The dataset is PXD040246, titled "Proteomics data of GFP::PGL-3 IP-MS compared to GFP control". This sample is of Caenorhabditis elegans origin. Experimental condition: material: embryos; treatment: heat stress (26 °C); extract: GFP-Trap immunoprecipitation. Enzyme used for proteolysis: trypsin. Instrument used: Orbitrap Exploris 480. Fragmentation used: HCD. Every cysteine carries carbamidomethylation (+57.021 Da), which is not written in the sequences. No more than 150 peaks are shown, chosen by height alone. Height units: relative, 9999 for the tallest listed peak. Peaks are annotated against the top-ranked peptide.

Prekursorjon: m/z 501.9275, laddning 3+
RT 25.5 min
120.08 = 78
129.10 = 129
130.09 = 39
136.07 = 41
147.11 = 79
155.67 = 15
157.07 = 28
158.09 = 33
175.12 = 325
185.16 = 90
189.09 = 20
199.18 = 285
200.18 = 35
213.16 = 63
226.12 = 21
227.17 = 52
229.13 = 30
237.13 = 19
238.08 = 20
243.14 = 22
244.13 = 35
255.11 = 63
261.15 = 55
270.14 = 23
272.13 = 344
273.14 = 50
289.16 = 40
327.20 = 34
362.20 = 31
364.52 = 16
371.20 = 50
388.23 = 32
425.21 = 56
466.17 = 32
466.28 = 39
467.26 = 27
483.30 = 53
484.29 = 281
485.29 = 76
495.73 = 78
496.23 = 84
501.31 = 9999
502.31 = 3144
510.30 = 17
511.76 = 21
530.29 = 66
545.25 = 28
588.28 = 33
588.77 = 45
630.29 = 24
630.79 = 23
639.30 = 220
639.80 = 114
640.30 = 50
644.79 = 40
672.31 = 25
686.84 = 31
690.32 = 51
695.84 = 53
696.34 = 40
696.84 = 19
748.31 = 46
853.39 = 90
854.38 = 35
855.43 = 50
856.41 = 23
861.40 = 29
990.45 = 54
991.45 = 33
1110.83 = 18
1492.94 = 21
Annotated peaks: 129.10 [y1-H2O], 130.09 [y1-NH3], 136.07 [immonium Y], 147.11 [y1], 199.18 [a2], 200.18 [a2 M+1], 227.17 [b2], 243.14 [y2-H2O], 244.13 [y2-NH3], 261.15 [y2], 270.14 [int PAT], 362.20 [y3], 425.21 [int TSVH], 495.73 [y8²⁺], 496.23 [y8²⁺ M+1], 530.29 [y5], 545.25 [y9²⁺], 588.77 [y10²⁺], 630.29 [y11-H2O²⁺], 630.79 [y11-H2O²⁺ M+1], 639.30 [y11²⁺], 639.80 [y11²⁺ M+1], 640.30 [y11²⁺ M+2], 672.31 [y6-H2O], 686.84 [y12-H2O²⁺], 690.32 [y6], 695.84 [y12²⁺], 853.39 [y7], 854.38 [y7 M+1], 990.45 [y8], 991.45 [y8 M+1]
Peptide matches:
* LLTSVHYCPATNK	99%
Modifications: only the fixed ones
Molecular formula: C66H106N18O20S
Theoretical neutral mass: 1502.7551 Da
Error: +3.7 ppm
Explained intensity: 11%
Bond coverage: 11 of 12
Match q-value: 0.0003
Measured neutral mass: 1502.761 Da
Stretches of unproven order: P9-A10